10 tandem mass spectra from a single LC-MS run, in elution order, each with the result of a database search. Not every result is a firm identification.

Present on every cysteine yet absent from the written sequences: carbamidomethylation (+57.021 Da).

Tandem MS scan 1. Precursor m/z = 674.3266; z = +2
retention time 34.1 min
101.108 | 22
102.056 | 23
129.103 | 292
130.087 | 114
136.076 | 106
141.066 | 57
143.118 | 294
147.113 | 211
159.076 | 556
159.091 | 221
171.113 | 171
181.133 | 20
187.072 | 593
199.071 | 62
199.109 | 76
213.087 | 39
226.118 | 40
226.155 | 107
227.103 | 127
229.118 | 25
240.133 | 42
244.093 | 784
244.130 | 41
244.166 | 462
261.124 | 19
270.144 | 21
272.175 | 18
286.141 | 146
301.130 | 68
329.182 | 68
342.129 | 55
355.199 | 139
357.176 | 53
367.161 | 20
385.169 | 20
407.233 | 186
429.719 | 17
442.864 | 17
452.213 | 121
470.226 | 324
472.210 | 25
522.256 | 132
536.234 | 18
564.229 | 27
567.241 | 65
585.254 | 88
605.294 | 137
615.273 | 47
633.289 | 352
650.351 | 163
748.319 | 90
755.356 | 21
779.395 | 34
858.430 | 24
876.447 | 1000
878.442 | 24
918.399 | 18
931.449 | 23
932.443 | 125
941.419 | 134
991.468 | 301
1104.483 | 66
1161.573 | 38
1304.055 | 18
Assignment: DAGLDPEKDYPK - near certain
Precursor mass error: +2.4 ppm
Matched intensity: 84%
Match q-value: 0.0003
Observed mass: 1346.639 Da
Matched peaks:
101.108 → immonium K
102.056 → immonium E
129.103 → y1-H2O
130.087 → y1-NH3
136.076 → immonium Y
143.118 → int(GL-CO)
147.113 → y1
159.076 → a2
171.113 → int(GL)
187.072 → b2
199.109 → int(PE-CO)
213.087 → int(DP)
226.155 → y2-H2O
227.103 → int(PE)
229.118 → int(LD)
244.093 → b3
244.130 → int(KD)
244.166 → y2
261.124 → int(YP)
286.141 → int(GLD)
329.182 → a4
342.129 → int(DPE)
355.199 → int(PEK)
357.176 → b4
407.233 → y3
429.719 → y7-H2O++
470.226 → int(DPEK)
472.210 → b5
522.256 → y4
536.234 → int(EKDY)
633.289 → int(PEKDY)
650.351 → y5
779.395 → y6
858.430 → y7-H2O
876.447 → y7
941.419 → b9
991.468 → y8
1104.483 → b10
1161.573 → y10

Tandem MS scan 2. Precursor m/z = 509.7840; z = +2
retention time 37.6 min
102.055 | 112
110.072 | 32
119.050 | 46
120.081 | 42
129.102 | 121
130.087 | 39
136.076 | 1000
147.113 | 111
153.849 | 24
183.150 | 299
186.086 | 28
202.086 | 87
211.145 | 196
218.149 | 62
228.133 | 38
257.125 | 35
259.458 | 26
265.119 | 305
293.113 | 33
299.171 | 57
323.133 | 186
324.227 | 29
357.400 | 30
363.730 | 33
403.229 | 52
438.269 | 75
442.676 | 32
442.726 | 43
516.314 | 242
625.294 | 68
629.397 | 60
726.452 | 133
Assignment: YEPLINAAK - near certain
Precursor mass error: +3.9 ppm
Matched intensity: 83%
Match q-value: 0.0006
Observed mass: 1017.553 Da
Matched peaks:
102.055 → immonium E
129.102 → y1-H2O
130.087 → y1-NH3
136.076 → immonium Y
147.113 → y1
183.150 → int(PL-CO)
186.086 → int(NA)
211.145 → int(PL)
218.149 → y2
228.133 → int(IN)
257.125 → int(NAA)
265.119 → a2
293.113 → b2
299.171 → int(INA)
324.227 → int(PLI)
363.730 → y7++
403.229 → y4
438.269 → int(PLIN)
516.314 → y5
629.397 → y6
726.452 → y7

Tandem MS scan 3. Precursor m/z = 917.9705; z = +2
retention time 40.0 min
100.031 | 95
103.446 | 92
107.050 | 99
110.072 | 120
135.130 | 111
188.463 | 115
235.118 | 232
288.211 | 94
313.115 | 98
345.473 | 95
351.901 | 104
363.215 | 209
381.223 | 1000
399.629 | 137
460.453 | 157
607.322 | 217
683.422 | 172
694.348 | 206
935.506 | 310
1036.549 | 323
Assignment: ENSQNILTVAASPEPHK - very likely
Precursor mass error: +2.4 ppm
Matched intensity: 68%
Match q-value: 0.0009
Observed mass: 1833.926 Da
Matched peaks:
110.072 → immonium H
235.118 → int(PH)
313.115 → b3-H2O
363.215 → y3-H2O
381.223 → y3
607.322 → y5
694.348 → y6
935.506 → y9
1036.549 → y10

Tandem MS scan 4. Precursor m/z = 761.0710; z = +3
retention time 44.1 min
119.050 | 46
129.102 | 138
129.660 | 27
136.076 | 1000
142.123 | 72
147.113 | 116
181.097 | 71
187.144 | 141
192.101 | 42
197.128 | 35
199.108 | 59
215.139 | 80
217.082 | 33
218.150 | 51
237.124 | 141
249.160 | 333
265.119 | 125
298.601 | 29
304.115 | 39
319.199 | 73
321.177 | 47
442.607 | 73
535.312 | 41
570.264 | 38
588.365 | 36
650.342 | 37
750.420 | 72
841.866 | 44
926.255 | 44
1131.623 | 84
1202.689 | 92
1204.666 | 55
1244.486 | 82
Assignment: LTYTSDTPTVASVNDKGVITAK - very likely
Precursor mass error: +2.7 ppm
Matched intensity: 70%
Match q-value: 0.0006
Observed mass: 2280.191 Da
Matched peaks:
129.102 → y1-H2O
136.076 → immonium Y
147.113 → y1
181.097 → int(TP-H2O)
187.144 → a2
197.128 → b2-H2O
199.108 → int(TP)
215.139 → b2
217.082 → int(DT)
218.150 → y2
237.124 → int(TY-CO)
265.119 → int(TY)
304.115 → int(TSD)
319.199 → y3
588.365 → y6
750.420 → y15++
1131.623 → y11
1202.689 → y12

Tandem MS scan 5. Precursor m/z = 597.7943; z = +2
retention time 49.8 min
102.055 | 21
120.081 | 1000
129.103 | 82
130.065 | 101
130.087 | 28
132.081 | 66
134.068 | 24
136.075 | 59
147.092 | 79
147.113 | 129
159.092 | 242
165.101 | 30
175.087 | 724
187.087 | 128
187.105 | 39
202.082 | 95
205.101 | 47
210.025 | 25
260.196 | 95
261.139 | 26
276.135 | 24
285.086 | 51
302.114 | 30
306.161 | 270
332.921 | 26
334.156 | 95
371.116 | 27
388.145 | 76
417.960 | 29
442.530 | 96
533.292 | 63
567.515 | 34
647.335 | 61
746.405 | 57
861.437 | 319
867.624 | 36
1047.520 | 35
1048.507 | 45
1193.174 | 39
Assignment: FWDVNSGEIK - near certain
Precursor mass error: +2.0 ppm
Matched intensity: 61%
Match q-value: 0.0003
Observed mass: 1193.574 Da
Matched peaks:
102.055 → immonium E
120.081 → immonium F
129.103 → y1-H2O
130.087 → y1-NH3
147.113 → y1
159.092 → immonium W
202.082 → int(NS)
260.196 → y2
302.114 → int(WD)
306.161 → a2
334.156 → b2
388.145 → int(NSGE)
533.292 → y5
647.335 → y6
746.405 → y7
861.437 → y8
1047.520 → y9

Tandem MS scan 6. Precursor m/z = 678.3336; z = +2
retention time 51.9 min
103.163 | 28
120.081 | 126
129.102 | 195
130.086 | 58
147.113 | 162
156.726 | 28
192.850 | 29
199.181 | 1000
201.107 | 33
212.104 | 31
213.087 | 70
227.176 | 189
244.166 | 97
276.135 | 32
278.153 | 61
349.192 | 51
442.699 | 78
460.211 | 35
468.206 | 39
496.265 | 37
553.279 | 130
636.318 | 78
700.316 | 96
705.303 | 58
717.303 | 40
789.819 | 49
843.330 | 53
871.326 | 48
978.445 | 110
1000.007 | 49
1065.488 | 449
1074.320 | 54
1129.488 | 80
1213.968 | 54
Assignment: IISGGPMM[Oxidation]GFAMK - very likely
Precursor mass error: +5.8 ppm
Matched intensity: 74%
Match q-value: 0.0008
Observed mass: 1354.653 Da
Matched peaks:
120.081 → immonium F
129.102 → y1-H2O
130.086 → y1-NH3
147.113 → y1
199.181 → a2
212.104 → int(GGP)
227.176 → b2
276.135 → int(GFA)
278.153 → y2
349.192 → y3
496.265 → y4
553.279 → y5
636.318 → y6-CH4SO
700.316 → y6
1065.488 → y11-CH4SO
1129.488 → y11

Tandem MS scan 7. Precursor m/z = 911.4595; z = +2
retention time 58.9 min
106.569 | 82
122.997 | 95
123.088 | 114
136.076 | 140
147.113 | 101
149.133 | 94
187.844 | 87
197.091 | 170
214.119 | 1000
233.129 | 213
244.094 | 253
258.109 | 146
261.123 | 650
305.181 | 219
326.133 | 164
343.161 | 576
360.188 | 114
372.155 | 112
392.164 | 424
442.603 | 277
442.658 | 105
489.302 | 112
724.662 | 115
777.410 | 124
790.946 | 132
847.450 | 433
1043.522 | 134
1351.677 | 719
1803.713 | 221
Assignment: VNEQPYMIAATDLASAK - very likely
Precursor mass error: +3.6 ppm
Matched intensity: 75%
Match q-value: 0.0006
Observed mass: 1820.904 Da
Matched peaks:
136.076 → immonium Y
147.113 → y1
197.091 → b2-NH3
214.119 → b2
233.129 → int(PY-CO)
244.094 → int(NE)
258.109 → int(EQ)
261.123 → int(PY)
305.181 → y3
326.133 → b3-NH3
343.161 → b3
392.164 → int(PYM)
489.302 → y5
847.450 → y9
1351.677 → y13

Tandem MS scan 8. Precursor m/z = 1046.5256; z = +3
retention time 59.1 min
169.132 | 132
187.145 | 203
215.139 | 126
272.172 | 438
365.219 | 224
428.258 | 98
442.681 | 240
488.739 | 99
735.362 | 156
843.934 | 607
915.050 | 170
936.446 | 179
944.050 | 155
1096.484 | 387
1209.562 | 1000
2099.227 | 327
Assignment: TLVDKGGYTIDSSNPPVAIICGSNSYGVPR - toss-up
Observed mass: 3136.555 Da
Matched peaks:
187.145 → a2
215.139 → b2
272.172 → y2
365.219 → int(PPVA)
428.258 → y4
843.934 → y16++
936.446 → y9
1096.484 → y10
1209.562 → y11

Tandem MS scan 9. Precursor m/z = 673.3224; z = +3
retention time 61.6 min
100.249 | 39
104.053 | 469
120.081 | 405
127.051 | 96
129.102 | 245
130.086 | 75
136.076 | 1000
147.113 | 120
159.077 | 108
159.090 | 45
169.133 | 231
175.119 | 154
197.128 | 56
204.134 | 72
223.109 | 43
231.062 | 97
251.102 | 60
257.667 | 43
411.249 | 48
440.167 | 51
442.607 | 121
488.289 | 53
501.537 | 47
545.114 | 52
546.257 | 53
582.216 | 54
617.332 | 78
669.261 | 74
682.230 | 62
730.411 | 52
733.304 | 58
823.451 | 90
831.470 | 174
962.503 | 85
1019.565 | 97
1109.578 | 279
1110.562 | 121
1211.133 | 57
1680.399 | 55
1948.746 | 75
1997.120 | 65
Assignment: TGMGFDNSVFMTIENAKR - very likely
Precursor mass error: +2.8 ppm
Matched intensity: 35%
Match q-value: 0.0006
Observed mass: 2016.945 Da
Matched peaks:
104.053 → immonium M
120.081 → immonium F
159.077 → b2
175.119 → y1
488.289 → y4
617.332 → y5
730.411 → y6
831.470 → y7
962.503 → y8
1109.578 → y9

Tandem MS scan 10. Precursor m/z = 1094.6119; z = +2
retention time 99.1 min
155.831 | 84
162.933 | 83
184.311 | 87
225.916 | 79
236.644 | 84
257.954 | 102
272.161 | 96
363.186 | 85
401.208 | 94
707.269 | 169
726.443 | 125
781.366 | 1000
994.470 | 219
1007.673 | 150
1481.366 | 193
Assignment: ELSALLVELLLNVPSSFSEK - very likely
Precursor mass error: +2.5 ppm
Matched intensity: 61%
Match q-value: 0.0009
Observed mass: 2187.209 Da
Matched peaks:
272.161 → int(LSA)
363.186 → y3
401.208 → b4
726.443 → b7
781.366 → y7
994.470 → y9

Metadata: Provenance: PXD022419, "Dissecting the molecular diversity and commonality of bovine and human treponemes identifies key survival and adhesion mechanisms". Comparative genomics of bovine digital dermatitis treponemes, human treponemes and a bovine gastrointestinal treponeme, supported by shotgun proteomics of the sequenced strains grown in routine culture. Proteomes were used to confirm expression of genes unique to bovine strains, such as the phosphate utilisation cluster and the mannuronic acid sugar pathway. Sample conditions: material: cell pellet. Cleaved with trypsin. The instrument in this experiment was Q Exactive.